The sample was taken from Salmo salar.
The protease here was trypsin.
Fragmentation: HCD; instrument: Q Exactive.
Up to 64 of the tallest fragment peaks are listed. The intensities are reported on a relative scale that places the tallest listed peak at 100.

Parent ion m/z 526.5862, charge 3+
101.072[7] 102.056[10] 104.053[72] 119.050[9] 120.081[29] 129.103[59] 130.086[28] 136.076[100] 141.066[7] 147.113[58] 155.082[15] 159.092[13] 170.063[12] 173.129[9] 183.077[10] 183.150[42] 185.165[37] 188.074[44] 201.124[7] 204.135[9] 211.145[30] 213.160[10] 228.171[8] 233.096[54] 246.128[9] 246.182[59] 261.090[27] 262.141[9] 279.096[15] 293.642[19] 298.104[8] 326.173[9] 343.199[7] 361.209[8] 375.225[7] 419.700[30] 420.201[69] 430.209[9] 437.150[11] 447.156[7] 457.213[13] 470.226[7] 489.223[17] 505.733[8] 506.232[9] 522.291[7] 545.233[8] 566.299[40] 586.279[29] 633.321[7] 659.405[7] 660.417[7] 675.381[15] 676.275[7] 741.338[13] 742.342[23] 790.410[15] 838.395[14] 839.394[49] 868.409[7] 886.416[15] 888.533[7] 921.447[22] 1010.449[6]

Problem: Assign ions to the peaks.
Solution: {"y_1 +K": 147.113, "y_2 +V": 246.182, "y_3 +D": 361.209, "y_5 +WK": 675.381, "y_6 +D": 790.410, "y_7 +M": 921.447, "y_9^2+ +PL": 566.299, "b_2 +ME": 261.090, "b_4 +AD": 447.156, "y_1-18": 129.103, "y_1-17": 130.086, "y_2-18": 228.171, "y_3-18": 343.199, "a_2": 233.096, "internal-DPL": 326.173, "internal-DWK": 430.209, "internal-DPLM": 457.213, "internal-DWKD": 545.233, "Imm-E": 102.056, "Imm-M": 104.053, "Imm-W": 159.092}

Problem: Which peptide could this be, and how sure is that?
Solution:
1. MEADPLMDWKDVK, 0.90

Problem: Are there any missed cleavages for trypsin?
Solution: Missed after K10; count 1.

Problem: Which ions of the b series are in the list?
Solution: b2 and b4.

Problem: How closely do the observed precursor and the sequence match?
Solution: The theoretical m/z is 526.5828, which gives an error of +6.5 ppm.